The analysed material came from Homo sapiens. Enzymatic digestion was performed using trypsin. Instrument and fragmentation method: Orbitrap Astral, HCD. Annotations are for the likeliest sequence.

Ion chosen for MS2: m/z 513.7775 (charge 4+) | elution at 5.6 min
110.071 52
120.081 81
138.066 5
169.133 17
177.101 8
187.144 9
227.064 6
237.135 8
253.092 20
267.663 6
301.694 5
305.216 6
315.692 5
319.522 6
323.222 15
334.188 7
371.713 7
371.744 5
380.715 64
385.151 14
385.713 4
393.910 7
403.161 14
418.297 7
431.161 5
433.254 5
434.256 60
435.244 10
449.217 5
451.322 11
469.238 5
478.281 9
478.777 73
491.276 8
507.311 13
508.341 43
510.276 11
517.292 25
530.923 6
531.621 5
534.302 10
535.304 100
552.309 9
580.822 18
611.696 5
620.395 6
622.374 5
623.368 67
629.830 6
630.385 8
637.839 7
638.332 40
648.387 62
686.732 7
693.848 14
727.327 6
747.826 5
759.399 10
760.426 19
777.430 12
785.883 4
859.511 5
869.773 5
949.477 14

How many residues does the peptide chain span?
Its length is 13 residues.

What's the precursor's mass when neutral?
It is 2051.081 Da, since (m/z − 1.00728) × 4 gives that value.

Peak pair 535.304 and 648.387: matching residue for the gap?
The spacing of 113.083 matches leucine or isoleucine (L/I), whose residue mass is 113.084.

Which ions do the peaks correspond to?
- H immonium, 110.071
- F immonium, 120.081
- int. VH, 237.135
- int. HD, 253.092
- cleaved tag, 305.216
- y6+++, 319.522
- int. PVH, 334.188
- y4-H2O++, 371.713
- y4++, 380.715
- b1, 434.256
- int. PVHD, 449.217
- y1, 451.322
- y6++, 478.777
- a2, 507.311
- y2, 508.341
- b2-H2O, 517.292
- b2, 535.304
- y7++, 552.309
- y8++, 580.822
- a3, 620.395
- y3, 623.368
- y9++, 638.332
- b3, 648.387
- y10-H2O++, 693.848
- y11++, 759.399
- y4, 760.426
- b4, 777.430
- b6, 949.477

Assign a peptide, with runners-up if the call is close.
(tmtpro)-ETLEDGFPVHDGK(tmtpro) - confident, 99%

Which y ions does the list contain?
y1, y2, y3, y4, y6, y7, y8, y9 and y11.

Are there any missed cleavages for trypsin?
It has none.